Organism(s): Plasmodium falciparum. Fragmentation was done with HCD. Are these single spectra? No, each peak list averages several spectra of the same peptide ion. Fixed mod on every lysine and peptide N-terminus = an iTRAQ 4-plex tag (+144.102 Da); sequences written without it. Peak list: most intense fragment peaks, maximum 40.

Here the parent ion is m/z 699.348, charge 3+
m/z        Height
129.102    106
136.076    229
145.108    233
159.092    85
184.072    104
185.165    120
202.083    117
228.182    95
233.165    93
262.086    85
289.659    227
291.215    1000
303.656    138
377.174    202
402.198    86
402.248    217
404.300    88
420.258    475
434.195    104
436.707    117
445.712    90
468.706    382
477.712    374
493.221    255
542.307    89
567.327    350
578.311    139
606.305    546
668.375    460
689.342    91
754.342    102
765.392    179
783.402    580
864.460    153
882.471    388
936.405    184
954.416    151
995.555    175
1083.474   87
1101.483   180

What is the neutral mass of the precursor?
Using (m/z − 1.00728) × 3, the mass is 2095.022 Da.

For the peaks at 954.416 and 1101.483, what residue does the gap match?
Subtraction gives 147.067, which matches the residue mass of phenylalanine (F) (147.068).

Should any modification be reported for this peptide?
Yes, the peptide is modified: oxidation on M2 and oxidation on M5.

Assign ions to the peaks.
* 291.215 = y1
* 420.258 = y2
* 567.327 = y3
* 668.375 = y4
* 783.402 = y5
* 882.471 = y6
* 995.555 = y7
* 493.221 = b3
* 606.305 = b4
* 954.416 = b7
* 1101.483 = b8
* 402.248 = y2-H2O
* 765.392 = y5-H2O
* 864.460 = y6-H2O
* 542.307 = b4-CH4SO
* 689.342 = b5-CH4SO
* 936.405 = b7-H2O
* 1083.474 = b8-H2O
* 578.311 = a4
* 184.072 = int. NS-H2O
* 202.083 = int. NS
* 262.086 = int. M[Oxidation]N
* 145.108 = whole tag

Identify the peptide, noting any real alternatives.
{"SM[Oxidation]NIM[Oxidation]NSFLVDTFEK": "confident, 99%"}

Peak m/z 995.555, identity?
The peak at m/z 995.555 is assigned to y7, which represents the last 7 residues (LVDTFEK), charge 1+.

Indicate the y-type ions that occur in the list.
y1, y2, y3, y4, y5, y6 and y7.

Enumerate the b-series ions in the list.
b3, b4, b7 and b8.